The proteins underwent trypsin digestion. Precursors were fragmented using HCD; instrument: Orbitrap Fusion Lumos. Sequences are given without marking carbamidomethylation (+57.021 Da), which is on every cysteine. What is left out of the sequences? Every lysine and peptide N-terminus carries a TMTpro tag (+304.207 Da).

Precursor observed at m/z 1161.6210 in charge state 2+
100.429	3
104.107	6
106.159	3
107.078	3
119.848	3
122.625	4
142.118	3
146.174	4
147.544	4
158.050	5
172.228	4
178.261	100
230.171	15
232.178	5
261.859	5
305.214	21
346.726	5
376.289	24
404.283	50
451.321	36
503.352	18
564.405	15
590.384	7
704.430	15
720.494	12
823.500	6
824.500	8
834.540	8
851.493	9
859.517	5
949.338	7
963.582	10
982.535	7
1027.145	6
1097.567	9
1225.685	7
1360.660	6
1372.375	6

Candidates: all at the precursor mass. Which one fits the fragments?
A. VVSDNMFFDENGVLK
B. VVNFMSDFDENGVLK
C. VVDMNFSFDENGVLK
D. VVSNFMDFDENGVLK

The peptide is VVSNFMDFDENGVLK (D).

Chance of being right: 99%
Ions assigned:
y1	451.32
y2	564.41
y4	720.49
y5	834.54
y6	963.58
y8	1225.69
b1	404.28
b2	503.35
b3	590.38
b4	704.43
b5	851.49
b6	982.54
b7	1097.57
a1	376.29
a5	823.50
cleaved tag	305.21